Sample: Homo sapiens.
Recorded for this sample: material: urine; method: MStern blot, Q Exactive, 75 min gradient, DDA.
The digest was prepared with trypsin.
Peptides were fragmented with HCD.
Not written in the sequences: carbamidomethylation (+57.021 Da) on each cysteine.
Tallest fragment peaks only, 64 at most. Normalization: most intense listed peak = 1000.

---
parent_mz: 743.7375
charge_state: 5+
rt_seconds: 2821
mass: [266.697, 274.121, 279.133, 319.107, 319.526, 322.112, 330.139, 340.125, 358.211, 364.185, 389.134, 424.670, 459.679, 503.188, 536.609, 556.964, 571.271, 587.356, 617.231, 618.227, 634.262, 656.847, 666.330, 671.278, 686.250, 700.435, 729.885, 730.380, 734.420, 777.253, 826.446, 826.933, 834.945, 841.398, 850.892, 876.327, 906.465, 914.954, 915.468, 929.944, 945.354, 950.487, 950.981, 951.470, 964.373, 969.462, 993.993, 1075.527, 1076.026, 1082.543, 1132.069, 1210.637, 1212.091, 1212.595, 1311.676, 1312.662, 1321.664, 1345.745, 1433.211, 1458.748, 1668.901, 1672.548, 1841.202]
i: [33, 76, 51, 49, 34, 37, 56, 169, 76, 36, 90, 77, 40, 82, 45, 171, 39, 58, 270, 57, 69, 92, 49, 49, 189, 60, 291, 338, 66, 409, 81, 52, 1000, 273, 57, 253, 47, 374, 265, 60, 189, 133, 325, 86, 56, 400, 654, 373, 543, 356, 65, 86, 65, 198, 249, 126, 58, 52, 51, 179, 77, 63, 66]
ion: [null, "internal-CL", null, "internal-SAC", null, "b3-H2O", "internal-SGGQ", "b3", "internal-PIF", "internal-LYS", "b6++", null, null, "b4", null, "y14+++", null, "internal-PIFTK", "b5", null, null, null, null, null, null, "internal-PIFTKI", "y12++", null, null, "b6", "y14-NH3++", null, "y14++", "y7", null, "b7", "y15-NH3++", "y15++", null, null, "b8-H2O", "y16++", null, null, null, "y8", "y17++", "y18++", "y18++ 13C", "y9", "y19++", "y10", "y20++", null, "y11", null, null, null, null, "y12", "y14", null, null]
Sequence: SDHYNCVSSGGQCLYSACPIFTKIQGTCYRGK - 99%
Modified residues: only the fixed ones | Theoretical neutral mass: 3713.6483 Da | Matched intensity: 73% | Order not shown by the fragments: S1-H3, S8-Q12, P19-I20, G26-K32